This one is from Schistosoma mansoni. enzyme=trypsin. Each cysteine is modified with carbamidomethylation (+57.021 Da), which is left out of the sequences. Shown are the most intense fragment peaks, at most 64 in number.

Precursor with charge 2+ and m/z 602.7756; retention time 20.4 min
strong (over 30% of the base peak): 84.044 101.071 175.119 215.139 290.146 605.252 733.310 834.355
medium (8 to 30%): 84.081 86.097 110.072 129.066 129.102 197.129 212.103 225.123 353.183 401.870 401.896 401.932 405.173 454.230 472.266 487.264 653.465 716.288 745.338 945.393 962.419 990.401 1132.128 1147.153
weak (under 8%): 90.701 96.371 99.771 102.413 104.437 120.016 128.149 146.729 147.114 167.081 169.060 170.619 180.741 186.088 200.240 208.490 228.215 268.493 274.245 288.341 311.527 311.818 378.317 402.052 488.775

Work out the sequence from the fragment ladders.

In neutral form, the 2+ precursor at m/z 602.7756 has a mass of 1203.537 Da.

y series, read from the C-terminus, starting from water plus a proton (19.018):
y1 175.119: +156.101 = R
y2 290.146: +115.027 = D
y3 405.173: +115.027 = D
y5 605.252: +200.079 = perhaps A + E (order unknown)
y6 733.310: +128.058 = Q
y7 834.355: +101.045 = T
y8 962.419: +128.064 = Q
Between the last y ion and the whole peptide (MH+): 242.12 = perhaps E + L/I, or K + N (order unknown)

Partial sequence: <242.12>QTQ<200.079>DDR.

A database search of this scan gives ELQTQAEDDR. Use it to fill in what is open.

The gap of 242.12 is EL, calculated 242.127.
The gap of 200.079 is AE, calculated 200.080.
Whole peptide: calculated 1203.537 Da, measured 1203.537.

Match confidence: 99%
Matched peaks:
84.044,imm. E-H2O
86.097,imm. L/I
101.071,imm. Q
175.119,y1+
215.139,a2+
225.123,b2-H2O+
290.146,y2+
353.183,b3-H2O+
405.173,y3+
454.230,b4-H2O+
605.252,y5+
716.288,y6-NH3+
733.310,y6+
834.355,y7+
945.393,y8-NH3+
962.419,y8+